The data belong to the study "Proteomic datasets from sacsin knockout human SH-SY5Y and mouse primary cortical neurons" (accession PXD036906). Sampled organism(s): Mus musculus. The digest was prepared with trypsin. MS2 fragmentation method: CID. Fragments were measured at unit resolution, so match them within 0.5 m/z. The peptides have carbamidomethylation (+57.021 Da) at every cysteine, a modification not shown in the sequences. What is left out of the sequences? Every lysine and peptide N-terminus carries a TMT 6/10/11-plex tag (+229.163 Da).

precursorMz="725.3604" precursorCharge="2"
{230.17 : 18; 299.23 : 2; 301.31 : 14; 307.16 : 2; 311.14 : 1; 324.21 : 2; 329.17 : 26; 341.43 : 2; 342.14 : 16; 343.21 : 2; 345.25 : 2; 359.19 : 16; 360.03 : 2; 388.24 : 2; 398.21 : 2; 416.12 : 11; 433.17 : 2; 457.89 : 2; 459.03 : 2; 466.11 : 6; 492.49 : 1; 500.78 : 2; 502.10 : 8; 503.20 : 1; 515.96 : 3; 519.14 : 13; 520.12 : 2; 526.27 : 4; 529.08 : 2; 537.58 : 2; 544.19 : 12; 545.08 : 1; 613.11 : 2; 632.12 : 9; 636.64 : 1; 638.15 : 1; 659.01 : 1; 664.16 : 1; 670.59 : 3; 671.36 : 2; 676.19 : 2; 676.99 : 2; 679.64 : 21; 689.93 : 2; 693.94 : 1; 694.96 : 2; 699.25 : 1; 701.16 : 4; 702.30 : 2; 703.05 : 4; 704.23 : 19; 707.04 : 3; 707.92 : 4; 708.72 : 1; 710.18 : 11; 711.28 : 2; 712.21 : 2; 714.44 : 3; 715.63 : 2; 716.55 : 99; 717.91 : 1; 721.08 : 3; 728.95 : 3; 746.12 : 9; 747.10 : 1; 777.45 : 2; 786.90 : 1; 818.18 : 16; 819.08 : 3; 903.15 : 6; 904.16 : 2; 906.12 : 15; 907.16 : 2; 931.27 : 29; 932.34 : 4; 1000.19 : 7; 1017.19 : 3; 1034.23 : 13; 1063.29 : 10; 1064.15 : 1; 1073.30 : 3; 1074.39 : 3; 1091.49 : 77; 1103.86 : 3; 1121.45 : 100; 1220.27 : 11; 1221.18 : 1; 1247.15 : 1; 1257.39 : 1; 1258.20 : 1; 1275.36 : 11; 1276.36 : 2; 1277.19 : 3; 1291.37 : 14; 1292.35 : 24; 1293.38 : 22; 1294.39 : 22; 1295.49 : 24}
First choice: VSQCNLCPSR [99%]
Modified residues: only the fixed ones
Chemical formula: C55[13C]4H101N18[15N]O19S2
Error: -0.3 ppm
Explained intensity: 65%
Backbone bonds with an ion: 8 of 9
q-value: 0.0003
Species: Mus musculus
Measured neutral mass: 1448.706 Da
Residues the ladder does not order: P8-S9
Fragment annotation: {"a1": 301.31, "b1": 329.17, "y3-NH3": 342.14, "y3": 359.19, "y3 isotope": 360.03, "a2": 388.24, "b2-H2O": 398.21, "b2": 416.12, "y4-NH3": 502.10, "y4-NH3 isotope": 503.20, "y4": 519.14, "y4 isotope": 520.12, "b3-H2O": 526.27, "b3": 544.19, "b3 isotope": 545.08, "y5": 632.12, "a4": 676.19, "b4": 704.23, "prec-H2O^2+": 716.55, "y6": 746.12, "y6 isotope": 747.10, "b5": 818.18, "b5 isotope": 819.08, "y7": 906.12, "y7 isotope": 907.16, "b6": 931.27, "b6 isotope": 932.34, "y8-NH3": 1017.19, "y8": 1034.23, "b7-H2O": 1073.30, "b7-NH3": 1074.39, "b7": 1091.49, "y9": 1121.45, "b9": 1275.36, "b9 isotope": 1276.36}